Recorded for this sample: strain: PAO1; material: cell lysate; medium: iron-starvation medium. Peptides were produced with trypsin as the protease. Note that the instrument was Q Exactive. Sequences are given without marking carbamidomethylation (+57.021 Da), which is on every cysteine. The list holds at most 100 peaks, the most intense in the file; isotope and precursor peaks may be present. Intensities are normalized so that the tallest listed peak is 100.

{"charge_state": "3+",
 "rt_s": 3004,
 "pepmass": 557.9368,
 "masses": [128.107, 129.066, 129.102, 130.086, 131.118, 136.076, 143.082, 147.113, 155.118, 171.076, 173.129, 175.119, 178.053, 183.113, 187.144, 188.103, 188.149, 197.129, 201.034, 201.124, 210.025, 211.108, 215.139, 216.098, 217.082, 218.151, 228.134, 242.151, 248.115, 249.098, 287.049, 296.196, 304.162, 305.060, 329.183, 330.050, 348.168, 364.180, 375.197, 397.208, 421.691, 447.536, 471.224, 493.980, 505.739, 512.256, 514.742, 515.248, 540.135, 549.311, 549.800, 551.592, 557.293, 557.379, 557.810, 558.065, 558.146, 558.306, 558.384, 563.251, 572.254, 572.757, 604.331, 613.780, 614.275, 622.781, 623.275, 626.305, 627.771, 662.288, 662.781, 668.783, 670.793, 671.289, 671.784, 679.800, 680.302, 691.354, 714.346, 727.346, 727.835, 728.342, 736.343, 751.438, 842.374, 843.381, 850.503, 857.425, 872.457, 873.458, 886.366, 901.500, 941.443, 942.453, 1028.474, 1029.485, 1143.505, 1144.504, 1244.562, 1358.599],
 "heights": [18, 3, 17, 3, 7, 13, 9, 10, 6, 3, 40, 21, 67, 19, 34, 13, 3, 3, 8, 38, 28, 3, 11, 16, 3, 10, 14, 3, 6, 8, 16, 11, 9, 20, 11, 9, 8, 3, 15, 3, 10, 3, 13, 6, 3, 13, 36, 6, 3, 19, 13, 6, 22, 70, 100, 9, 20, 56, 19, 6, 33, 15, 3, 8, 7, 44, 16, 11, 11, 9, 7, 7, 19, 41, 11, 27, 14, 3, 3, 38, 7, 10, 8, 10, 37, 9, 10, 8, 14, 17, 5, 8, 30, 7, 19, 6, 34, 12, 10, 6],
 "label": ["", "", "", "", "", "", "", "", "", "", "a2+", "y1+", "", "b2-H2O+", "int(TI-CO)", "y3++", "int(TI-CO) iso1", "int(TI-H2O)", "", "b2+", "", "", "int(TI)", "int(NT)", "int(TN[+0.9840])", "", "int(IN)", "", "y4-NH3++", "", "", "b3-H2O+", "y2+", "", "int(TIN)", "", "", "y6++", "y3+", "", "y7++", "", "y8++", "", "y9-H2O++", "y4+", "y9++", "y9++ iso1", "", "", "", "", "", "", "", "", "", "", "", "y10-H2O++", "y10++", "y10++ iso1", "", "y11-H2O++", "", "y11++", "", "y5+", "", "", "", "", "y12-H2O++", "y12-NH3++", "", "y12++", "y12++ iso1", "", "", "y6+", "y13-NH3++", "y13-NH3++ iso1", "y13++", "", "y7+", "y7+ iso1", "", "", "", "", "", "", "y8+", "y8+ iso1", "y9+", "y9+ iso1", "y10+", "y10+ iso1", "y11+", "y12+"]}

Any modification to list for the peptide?
Yes, report deamidation on N6.

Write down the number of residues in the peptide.
The peptide is 15 residues long.

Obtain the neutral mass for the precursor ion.
1670.789 Da [(m/z − 1.00728) × 3].

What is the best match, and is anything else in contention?
VTINTN[+0.9840]SVDTNHAER
Probability correct: 0.99

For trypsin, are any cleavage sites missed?
None present.